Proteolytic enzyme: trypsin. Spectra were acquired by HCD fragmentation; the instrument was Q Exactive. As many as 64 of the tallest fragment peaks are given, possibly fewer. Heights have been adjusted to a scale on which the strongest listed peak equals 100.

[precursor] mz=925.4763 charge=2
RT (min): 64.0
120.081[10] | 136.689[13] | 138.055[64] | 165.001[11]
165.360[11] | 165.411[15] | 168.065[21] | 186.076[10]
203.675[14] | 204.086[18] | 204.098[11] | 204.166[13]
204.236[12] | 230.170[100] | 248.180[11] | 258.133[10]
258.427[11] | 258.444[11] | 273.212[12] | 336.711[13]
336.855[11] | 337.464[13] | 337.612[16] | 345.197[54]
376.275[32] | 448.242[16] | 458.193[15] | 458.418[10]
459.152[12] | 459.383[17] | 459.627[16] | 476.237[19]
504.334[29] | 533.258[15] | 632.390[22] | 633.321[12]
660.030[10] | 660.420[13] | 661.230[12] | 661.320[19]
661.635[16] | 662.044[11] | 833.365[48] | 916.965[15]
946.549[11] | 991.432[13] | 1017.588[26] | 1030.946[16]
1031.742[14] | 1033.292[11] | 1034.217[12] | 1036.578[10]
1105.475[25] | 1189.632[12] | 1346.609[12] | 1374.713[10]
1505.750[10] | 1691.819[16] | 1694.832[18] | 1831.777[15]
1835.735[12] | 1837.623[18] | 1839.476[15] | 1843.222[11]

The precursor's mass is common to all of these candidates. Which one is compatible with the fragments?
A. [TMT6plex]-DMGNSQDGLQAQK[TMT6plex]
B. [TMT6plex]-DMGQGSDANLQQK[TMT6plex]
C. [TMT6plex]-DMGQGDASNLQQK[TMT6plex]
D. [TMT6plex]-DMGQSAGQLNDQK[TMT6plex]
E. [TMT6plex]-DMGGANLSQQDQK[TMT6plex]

[TMT6plex]-DMGQGDASNLQQK[TMT6plex], candidate C.

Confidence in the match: 99%
Peak annotations: 230.170 cleaved tag; 345.197 b1; 833.365 b6; 376.275 y1; 504.334 y2; 1017.588 y7; 1105.475 b9; 632.390 y3; 476.237 b2; 661.320 b4; 448.242 a2; 916.965 precursor-NH3++; 533.258 b3; 991.432 b8; 1346.609 b11; 633.321 a4; 1189.632 y9; 946.549 y6; 1505.750 y12; 1374.713 y11